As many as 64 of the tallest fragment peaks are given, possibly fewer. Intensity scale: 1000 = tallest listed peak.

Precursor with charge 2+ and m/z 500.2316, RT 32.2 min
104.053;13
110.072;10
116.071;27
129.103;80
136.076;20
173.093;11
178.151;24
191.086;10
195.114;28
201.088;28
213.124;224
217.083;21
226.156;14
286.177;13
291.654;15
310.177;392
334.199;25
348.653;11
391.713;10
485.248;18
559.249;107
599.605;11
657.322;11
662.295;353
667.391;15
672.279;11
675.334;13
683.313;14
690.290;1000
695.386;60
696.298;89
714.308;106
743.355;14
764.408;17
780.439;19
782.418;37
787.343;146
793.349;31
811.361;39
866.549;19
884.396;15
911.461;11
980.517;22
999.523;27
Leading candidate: REESGMPPP
Confidence: very high
Alternatives: none
Mods: none
Molecular formula: C41H66N12O15S
Matched intensity: 73%
Backbone bonds with an ion: 4 of 8
Peak labels:
104.05,imm(M)
116.07,y1
195.11,y2-H2O
213.12,y2
217.08,internal ES
310.18,y3
559.25,b5
662.30,a6
672.28,b6-H2O
690.29,b6
787.34,b7
884.40,b8

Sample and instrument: Derived from Homo sapiens. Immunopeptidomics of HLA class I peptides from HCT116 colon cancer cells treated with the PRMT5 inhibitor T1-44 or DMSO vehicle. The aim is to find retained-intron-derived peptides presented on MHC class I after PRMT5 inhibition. Recorded for this sample: strain: HCT116; material: colon cancer cells. There was no protease digestion in this experiment. Note that the instrument was Orbitrap Fusion Lumos.